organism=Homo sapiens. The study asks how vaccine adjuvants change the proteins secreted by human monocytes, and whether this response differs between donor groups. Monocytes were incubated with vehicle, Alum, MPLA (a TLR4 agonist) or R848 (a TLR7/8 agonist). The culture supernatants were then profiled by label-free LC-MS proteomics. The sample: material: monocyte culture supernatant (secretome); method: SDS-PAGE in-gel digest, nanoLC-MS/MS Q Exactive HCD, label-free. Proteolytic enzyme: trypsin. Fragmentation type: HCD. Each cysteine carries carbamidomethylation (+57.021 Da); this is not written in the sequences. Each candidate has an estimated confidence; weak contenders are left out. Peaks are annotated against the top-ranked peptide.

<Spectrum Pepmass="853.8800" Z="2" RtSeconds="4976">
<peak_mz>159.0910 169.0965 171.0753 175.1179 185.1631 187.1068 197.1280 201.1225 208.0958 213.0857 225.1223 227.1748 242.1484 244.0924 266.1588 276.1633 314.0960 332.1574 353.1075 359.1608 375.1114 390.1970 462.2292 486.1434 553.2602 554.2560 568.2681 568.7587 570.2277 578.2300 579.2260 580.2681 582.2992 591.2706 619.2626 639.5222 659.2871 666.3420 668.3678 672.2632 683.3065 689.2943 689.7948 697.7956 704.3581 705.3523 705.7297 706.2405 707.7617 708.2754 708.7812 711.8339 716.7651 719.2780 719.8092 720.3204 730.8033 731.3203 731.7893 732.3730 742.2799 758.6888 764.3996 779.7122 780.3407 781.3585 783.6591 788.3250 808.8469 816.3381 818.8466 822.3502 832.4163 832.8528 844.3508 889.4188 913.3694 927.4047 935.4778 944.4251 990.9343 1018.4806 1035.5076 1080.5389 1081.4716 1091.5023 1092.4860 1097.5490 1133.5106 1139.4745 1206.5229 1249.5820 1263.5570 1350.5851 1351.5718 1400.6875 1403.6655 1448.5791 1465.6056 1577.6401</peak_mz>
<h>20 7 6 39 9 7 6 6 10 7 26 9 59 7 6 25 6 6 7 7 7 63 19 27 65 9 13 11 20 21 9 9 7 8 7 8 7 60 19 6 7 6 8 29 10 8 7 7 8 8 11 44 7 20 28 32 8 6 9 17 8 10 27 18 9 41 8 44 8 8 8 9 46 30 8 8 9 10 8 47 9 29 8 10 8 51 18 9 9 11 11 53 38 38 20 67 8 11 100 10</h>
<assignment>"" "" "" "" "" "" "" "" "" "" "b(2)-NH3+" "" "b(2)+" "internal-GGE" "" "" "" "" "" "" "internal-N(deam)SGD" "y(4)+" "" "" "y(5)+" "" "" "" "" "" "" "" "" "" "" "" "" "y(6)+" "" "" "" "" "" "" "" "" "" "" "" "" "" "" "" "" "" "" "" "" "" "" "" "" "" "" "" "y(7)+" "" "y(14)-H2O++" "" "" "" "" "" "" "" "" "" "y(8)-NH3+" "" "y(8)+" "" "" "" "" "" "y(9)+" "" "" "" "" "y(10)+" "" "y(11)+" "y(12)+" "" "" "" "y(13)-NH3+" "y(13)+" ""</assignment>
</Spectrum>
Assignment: IQN(deam)SGDFYDLYGGEK (confidence 0.99)
Calculated mass: 1705.7471 Da
Error: -1.0 ppm
Cleavages seen: 10 of 14
Precursor neutral mass: 1705.745 Da